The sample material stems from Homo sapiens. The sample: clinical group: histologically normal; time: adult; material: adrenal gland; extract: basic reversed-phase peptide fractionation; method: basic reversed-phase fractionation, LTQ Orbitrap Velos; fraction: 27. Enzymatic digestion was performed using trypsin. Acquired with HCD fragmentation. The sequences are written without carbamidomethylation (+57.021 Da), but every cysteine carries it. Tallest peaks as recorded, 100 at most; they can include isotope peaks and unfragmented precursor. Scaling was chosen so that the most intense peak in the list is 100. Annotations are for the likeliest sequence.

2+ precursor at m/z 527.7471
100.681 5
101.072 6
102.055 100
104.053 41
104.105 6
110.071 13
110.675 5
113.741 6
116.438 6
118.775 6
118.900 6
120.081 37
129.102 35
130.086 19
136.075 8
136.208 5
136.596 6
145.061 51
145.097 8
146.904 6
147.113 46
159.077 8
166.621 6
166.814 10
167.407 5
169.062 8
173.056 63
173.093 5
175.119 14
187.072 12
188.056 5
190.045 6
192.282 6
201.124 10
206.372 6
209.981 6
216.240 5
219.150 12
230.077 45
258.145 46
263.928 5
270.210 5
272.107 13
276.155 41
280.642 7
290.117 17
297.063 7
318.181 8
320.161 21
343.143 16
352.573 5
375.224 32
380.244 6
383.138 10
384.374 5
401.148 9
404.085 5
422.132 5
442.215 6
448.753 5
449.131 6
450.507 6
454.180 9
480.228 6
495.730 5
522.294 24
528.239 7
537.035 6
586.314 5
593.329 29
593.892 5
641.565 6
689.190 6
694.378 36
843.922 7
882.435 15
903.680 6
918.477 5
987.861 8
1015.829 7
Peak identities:
102.055 → imm(E)
104.053 → imm(M)
120.081 → imm(F)
129.102 → y1-H2O
130.086 → y1-NH3
145.061 → a1
145.097 → int(TA-CO)
147.113 → y1
173.056 → b1
173.093 → int(TA)
230.077 → b2
258.145 → y2-H2O
272.107 → int(GMT-H2O)
276.155 → y2
290.117 → int(GMT)
318.181 → int(AFV)
320.161 → int(TAF)
375.224 → y3
522.294 → y4
593.329 → y5
694.378 → y6
882.435 → y8
Best hit: [Carbamyl]-EGMTAFVEK (0.99)
Modified residues: carbamylation on the N-terminus; Elemental formula: C45H71N11O16S; Theoretical neutral mass: 1053.4801 Da; Precursor mass error: -0.4 ppm; Backbone bonds with an ion: 8 of 8; Source protein: Enoyl-CoA hydratase, mitochondrial (ECHS1, P30084); Position in protein: 274-282; Residues the ladder does not order: none